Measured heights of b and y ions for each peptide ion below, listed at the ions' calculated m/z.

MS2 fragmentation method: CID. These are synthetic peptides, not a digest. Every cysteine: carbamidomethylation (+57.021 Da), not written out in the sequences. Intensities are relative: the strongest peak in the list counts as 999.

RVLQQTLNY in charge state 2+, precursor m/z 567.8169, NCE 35
182.081 78 y1
249.163 1 b4++
256.177 23 b2
296.124 473 y2
313.193 2 b5++
363.716 63 b6++
369.261 130 b3
409.208 69 y3
420.259 132 b7++
477.280 726 b8++
497.319 189 b4
510.256 112 y4
625.378 209 b5
638.314 92 y5
726.426 234 b6
766.373 81 y6
839.510 999 b7
879.457 23 y7
953.553 262 b8

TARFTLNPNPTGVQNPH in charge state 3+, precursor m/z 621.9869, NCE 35
184.090 7 y3++
248.119 2 y4++
253.130 41 y2
289.158 1 b5++
297.653 3 y5++
326.164 19 y6++
329.193 10 b3
345.700 1 b6++
367.172 40 y3
376.688 2 y7++
402.722 40 b7++
425.214 999 y8++
451.248 88 b8++
476.262 20 b4
482.236 8 y9++
495.231 160 y4
508.270 600 b9++
556.796 48 b10++
577.309 35 b5
587.784 62 y11++
594.299 72 y5
607.320 79 b11++
635.831 59 b12++
644.326 8 y12++
651.321 226 y6
685.365 53 b13++
690.393 96 b6
694.849 11 y13++
749.394 88 b14++
752.369 79 y7
768.384 12 y14++
804.436 940 b7
806.416 182 b15++
846.434 32 y15++
849.421 902 y8
854.942 26 b16++
901.489 7 b8
963.464 16 y9
1015.532 354 b9
1060.517 20 y10
1112.585 1 b10
1213.632 1 b11
1369.722 1 b13
1497.781 1 b14

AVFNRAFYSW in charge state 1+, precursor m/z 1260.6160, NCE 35
432.224 40 b4
455.193 261 y3
588.325 846 b5
602.261 102 y4
659.362 330 b6
673.298 216 y5
806.431 270 b7
829.399 298 y6
943.442 359 y7
969.494 716 b8
1056.526 999 b9
1090.510 190 y8
1189.579 70 y9

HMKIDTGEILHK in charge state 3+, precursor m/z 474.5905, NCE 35
147.113 84 y1
199.104 41 b3++
199.132 41 y3++
255.646 32 b4++
255.674 32 y4++
269.107 182 b2
284.172 68 y2
313.160 337 b5++
320.195 57 y5++
348.706 42 y6++
363.684 65 b6++
392.195 58 b7++
397.202 173 b3
397.256 173 y3
399.229 405 y7++
456.716 636 b8++
456.743 636 y8++
510.286 164 b4
510.340 164 y4
513.258 254 b9++
513.285 254 y9++
569.800 155 b10++
577.332 167 y10++
625.313 313 b5
638.329 999 b11++
639.382 262 y5
642.853 264 y11++
696.404 157 y6
726.360 16 b6
783.382 20 b7
797.452 127 y7
912.424 49 b8
912.479 49 y8
1025.508 78 b9
1025.563 78 y9
1138.593 89 b10
1153.658 1 y10

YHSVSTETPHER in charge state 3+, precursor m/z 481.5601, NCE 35
175.119 41 y1
221.114 83 y3++
244.119 3 b4++
269.640 281 y4++
287.635 4 b5++
301.130 677 b2
304.162 53 y2
320.164 143 y5++
338.158 10 b6++
384.685 78 y6++
388.162 62 b3
402.680 26 b7++
435.209 117 y7++
441.220 88 y3
453.204 114 b8++
478.725 1 y8++
487.230 13 b4
501.730 9 b9++
528.259 112 y9++
538.273 532 y4
570.259 26 b10++
571.775 999 y10++
574.262 27 b5
634.781 41 b11++
639.321 203 y5
640.305 117 y11++
675.310 27 b6
768.363 72 y6
804.352 134 b7
869.411 36 y7
905.400 47 b8
956.443 63 y8
1002.453 3 b9
1055.512 1 y9
1142.544 1 y10

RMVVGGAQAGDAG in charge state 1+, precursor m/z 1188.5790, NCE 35
387.217 1 b3
486.286 4 b4
518.221 2 y6
543.307 3 b5
600.329 4 b6
646.279 1 y8
671.366 10 b7
703.301 2 y9
799.424 10 b8
802.369 4 y10
870.461 13 b9
901.437 2 y11
927.483 20 b10
1032.478 4 y12
1042.510 999 b11
1113.547 27 b12

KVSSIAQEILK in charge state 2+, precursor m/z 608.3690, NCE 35
228.171 79 b2
258.163 4 b5++
260.197 65 y2
315.203 17 b3
351.213 2 y6++
357.711 1 b7++
373.281 77 y3
402.235 10 b4
407.755 3 y7++
422.232 20 b8++
451.271 1 y8++
478.774 30 b9++
494.787 2 y9++
502.324 61 y4
515.319 96 b5
535.316 10 b10++
544.322 3 y10++
586.356 71 b6
630.382 82 y5
701.419 397 y6
714.414 40 b7
814.503 124 y7
843.457 112 b8
901.535 168 y8
956.541 164 b9
988.567 999 y9
1069.625 172 b10
1087.636 483 y10

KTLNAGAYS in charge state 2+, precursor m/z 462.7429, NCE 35
229.142 5 b4++
230.150 22 b2
269.113 422 y2
293.171 11 b6++
328.690 49 b7++
340.150 29 y3
343.234 113 b3
397.172 104 y4
410.222 379 b8++
457.277 67 b4
468.209 18 y5
528.314 232 b5
582.252 175 y6
585.336 74 b6
656.373 894 b7
695.336 46 y7
796.384 12 y8
819.436 999 b8